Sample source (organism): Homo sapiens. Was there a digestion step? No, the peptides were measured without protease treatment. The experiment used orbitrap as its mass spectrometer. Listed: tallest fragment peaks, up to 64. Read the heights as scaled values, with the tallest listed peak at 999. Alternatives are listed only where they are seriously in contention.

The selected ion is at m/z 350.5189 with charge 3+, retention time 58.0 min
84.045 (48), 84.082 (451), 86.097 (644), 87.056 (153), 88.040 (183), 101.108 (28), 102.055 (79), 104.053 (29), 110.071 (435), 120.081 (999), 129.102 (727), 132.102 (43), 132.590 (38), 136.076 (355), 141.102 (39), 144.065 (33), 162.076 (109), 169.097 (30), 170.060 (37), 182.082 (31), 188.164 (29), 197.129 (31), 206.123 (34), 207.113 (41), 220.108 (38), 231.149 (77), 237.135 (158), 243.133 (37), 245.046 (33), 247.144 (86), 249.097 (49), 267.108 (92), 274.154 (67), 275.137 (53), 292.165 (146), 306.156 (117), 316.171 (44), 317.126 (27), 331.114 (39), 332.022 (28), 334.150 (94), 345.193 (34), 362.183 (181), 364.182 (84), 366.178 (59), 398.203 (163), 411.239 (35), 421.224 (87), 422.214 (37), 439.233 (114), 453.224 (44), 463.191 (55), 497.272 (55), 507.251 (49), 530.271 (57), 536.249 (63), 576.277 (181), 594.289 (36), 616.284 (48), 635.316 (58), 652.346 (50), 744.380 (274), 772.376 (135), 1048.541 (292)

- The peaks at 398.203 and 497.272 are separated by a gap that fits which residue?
  Here the gap is 99.069, a match for valine (V) with its residue mass of 99.068.

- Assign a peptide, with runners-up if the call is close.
    KYFNVHEL, firm

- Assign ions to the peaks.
  m/z 84.045: imm. E-H2O
m/z 84.082: imm. K-NH3
m/z 86.097: imm. L/I
m/z 87.056: imm. N
m/z 101.108: a1
m/z 102.055: imm. E
m/z 110.071: imm. H
m/z 120.081: imm. F
m/z 132.102: y1
m/z 136.076: imm. Y
m/z 237.135: internal VH
m/z 243.133: y2-H2O
m/z 249.097: internal HE-H2O
m/z 267.108: internal HE
m/z 274.154: b2-H2O
m/z 275.137: b2-NH3
m/z 292.165: b2
m/z 366.178: internal VHE
m/z 398.203: y3
m/z 411.239: a3
m/z 421.224: b3-H2O
m/z 439.233: b3
m/z 497.272: y4
m/z 536.249: b4-NH3
m/z 594.289: y5-NH3
m/z 635.316: b5-NH3
m/z 652.346: b5
m/z 772.376: b6-NH3

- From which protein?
  Transport and Golgi organization protein 1 homolog (MIA3, Q5JRA6), residues 941 to 948.

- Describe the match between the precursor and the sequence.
  Compared with the calculated m/z (350.5187), the error amounts to +0.7 ppm.

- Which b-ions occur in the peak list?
  b2, b3 and b5.